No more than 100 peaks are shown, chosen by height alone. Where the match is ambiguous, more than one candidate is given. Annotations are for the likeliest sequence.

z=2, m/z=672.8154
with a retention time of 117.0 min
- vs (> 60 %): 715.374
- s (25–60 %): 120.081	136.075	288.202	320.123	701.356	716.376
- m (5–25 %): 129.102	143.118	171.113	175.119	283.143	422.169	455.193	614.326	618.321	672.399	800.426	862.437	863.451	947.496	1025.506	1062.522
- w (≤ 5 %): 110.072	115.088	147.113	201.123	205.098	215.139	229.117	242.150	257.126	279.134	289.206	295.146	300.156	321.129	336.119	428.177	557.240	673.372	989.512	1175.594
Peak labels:
* 175.119 = y1
* 288.202 = y2
* 618.321 = y6
* 715.374 = y7
* 862.437 = y8
* 1025.506 = y9
* 205.098 = b2
* 320.123 = b3
* 201.123 = int(DI-CO)
* 229.117 = int(DI)
* 336.119 = int(GDY)
* 428.177 = int(PGTGD)
* 120.081 = imm(F)
* 136.075 = imm(Y)
* 289.206 = y2 M+1
* 321.129 = b3 M+1
* 716.376 = y7 M+1
Sequence: FGDYFPGTGDIR, very strong
PTMs: none
Precursor error: +1.2 ppm
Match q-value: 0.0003
Order taken from the database: F1-G2, G7-D10

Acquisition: Digestion enzyme: trypsin. Recorded on Q Exactive.